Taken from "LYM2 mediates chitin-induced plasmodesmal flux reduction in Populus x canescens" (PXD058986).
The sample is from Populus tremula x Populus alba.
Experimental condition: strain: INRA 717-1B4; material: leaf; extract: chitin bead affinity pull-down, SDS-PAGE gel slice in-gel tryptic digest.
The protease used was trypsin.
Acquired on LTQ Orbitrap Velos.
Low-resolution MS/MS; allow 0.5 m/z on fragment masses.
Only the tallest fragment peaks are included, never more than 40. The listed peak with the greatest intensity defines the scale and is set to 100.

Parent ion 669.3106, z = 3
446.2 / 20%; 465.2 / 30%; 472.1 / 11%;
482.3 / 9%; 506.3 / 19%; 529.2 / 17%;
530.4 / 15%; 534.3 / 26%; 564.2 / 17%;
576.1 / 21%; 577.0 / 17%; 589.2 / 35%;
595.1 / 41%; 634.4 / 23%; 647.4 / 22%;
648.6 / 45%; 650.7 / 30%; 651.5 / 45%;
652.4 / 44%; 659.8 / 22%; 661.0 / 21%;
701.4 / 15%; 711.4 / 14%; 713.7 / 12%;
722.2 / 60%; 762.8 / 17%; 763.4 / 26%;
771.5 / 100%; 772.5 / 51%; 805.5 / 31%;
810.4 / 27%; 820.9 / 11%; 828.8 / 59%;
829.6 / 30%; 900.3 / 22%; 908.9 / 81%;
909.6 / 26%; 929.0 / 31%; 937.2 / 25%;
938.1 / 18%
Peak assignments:
ion	m/z
y4	465.2
y5	564.2
y6	711.4
b12^2	648.6
b13^2	722.2
b14^2	771.5
b15^2	828.8
b16^2	908.9
b17^2	937.2
Candidates, best first:
1. GNAQGHLIVNYQFVNC(cam)GD | very likely
Modifications: carbamidomethylation on C16 | Monoisotopic mass: 2004.9112 Da | Mass error: -0.6 ppm | Explained intensity: 36% | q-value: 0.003 | Order not shown by the fragments: G1-Q12